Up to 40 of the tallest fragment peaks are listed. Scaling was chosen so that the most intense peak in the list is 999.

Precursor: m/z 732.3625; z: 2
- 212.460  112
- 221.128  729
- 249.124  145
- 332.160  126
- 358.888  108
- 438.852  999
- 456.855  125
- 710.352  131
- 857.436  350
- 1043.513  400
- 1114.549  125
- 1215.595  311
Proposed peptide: TFTAWCNSHLRK (90%)
PTMs: none; Elemental formula: C65H98N20O17S; Calculated monoisotopic mass: 1462.7140 Da; Intensity explained: 60%; Cleavages seen: 4 of 11; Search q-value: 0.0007; Stretches of unproven order: T1-F2, C6-K12
Fragment ions:
m/z 857.436: y7
m/z 1043.513: y8
m/z 1114.549: y9
m/z 1215.595: y10
m/z 249.124: b2
m/z 332.160: b3-H2O
m/z 221.128: a2

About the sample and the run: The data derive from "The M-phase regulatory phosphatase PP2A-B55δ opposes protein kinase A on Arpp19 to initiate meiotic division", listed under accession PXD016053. Organism: Xenopus laevis. Enzyme used for proteolysis: trypsin. The instrument in this experiment was Q Exactive Plus.